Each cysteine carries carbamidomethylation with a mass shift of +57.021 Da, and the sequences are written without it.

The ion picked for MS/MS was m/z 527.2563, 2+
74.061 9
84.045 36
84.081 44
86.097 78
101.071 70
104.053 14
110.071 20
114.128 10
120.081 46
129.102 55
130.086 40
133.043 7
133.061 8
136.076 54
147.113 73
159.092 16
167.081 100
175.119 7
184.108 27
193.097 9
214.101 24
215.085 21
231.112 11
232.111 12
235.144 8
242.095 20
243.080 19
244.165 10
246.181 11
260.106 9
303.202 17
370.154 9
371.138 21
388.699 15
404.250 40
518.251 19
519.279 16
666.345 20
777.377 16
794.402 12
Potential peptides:
1) QMQFDTGVK, 99%
PTMs: none
Calculated monoisotopic mass: 1052.4961 Da
Share of listed intensity explained: 61%
Bonds covered: 7 of 8
Residues whose order the peaks leave open: Q1-M2
Matched peaks: 74.061 (imm. T), 84.045 (imm. Q-NH3), 84.081 (imm. K-NH3), 101.071 (a1+), 104.053 (imm. M), 120.081 (imm. F), 129.102 (y1-H2O+), 130.086 (y1-NH3+), 147.113 (y1+), 232.111 (a2+), 242.095 (b2-H2O+), 243.080 (b2-NH3+), 246.181 (y2+), 260.106 (b2+), 303.202 (y3+), 370.154 (b3-H2O+), 371.138 (b3-NH3+), 388.699 (y7-H2O++), 404.250 (y4+), 518.251 (parent-H2O++), 519.279 (y5+), 666.345 (y6+), 777.377 (y7-NH3+), 794.402 (y7+)

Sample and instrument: The digestion used trypsin. Spectra from Q Exactive, fragmentation method HCD.